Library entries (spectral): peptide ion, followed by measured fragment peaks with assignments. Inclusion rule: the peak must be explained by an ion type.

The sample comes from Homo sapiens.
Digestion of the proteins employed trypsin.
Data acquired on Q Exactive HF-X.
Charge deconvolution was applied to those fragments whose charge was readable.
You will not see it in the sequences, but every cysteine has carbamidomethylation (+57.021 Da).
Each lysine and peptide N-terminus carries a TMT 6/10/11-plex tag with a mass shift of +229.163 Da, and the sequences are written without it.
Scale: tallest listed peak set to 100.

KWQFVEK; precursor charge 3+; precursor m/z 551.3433
101.0712: 4 "Imm-Q" | 102.0552: 4 "Imm-E" | 120.0811: 11 "Imm-F" | 159.0923: 4 "Imm-W" | 230.1710: 100 "whole tag" |
376.2768: 40 "y1" | 451.2865: 13 "b3²⁺" | 505.3192: 17 "y2" | 559.4352: 12 "a1" | 587.4296: 12 "b1" |
604.3879: 10 "y3" | 745.5147: 9 "a2" | 751.4567: 5 "y4" | 773.5093: 7 "b2" | 862.4937: 3 "y5-NH3" |
1147.7036: 6 "b5"
Confidence in the match: 0.99

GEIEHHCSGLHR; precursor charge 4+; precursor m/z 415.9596
102.0552: 9 "Imm-E" | 110.0716: 100 "Imm-H" | 112.0872: 8 "Imm-R-NH3" | 133.0434: 6 "Imm-C(cam)" | 156.5931: 7 "y2²⁺" |
157.1091: 2 "y1-H2O" | 158.0930: 7 "y1-NH3" | 175.1195: 62 "y1" | 230.1710: 38 "whole tag" | 247.1307: 2 "internal-HH-CO" |
275.1260: 5 "internal-HH" | 287.1926: 11 "b1" | 294.1679: 3 "y2-H2O" | 295.1524: 6 "y2-NH3" | 312.1788: 22 "y2" |
388.2404: 19 "a2" | 425.2632: 5 "y3" | 482.2849: 9 "y4" | 501.3227: 6 "a3" | 529.3202: 9 "b3" |
569.3170: 7 "y5" | 630.3679: 6 "a4" | 658.3630: 16 "b4" | 729.3480: 11 "y6" | 767.4261: 3 "a5" |
795.4218: 14 "b5"
Confidence in the match: 0.99

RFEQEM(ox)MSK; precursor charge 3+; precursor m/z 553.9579
101.0712: 8 "Imm-Q" | 102.0551: 12 "Imm-E" | 104.0530: 9 "Imm-M" | 120.0811: 8 "Imm-F" | 193.6398: 5 "b1²⁺" |
230.1710: 100 "whole tag" | 376.2769: 33 "y1" | 460.2462: 11 "b5²⁺" | 463.3099: 44 "y2" | 505.3465: 7 "a2" |
516.3148: 12 "b2-NH3" | 594.3502: 26 "y3" | 634.3895: 14 "a3" | 645.3613: 15 "b3-NH3" | 662.3840: 28 "b3" |
677.3893: 15 "y4-CH4SO" | 773.4171: 12 "b4-NH3" | 790.4427: 13 "b4" | 919.4870: 6 "b5" | 1002.5242: 16 "b6-CH4SO"
Confidence in the match: 0.98

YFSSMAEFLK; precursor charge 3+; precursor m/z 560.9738
102.0551: 11 "Imm-E" | 104.0529: 13 "Imm-M" | 120.0810: 44 "Imm-F" | 136.0759: 11 "Imm-Y" | 230.1707: 51 "whole tag" |
376.2764: 100 "y1" | 393.2341: 12 "b1" | 489.3606: 33 "y2" | 540.3038: 8 "b2" | 627.3352: 12 "b3" |
636.4294: 15 "y3" | 686.3727: 7 "a4" | 696.3572: 16 "b4-H2O" | 714.3673: 32 "b4" | 765.4718: 5 "y4" |
817.4141: 8 "a5" | 845.4084: 16 "b5" | 916.4456: 10 "b6" | 1045.4888: 8 "b7"
Confidence in the match: 0.99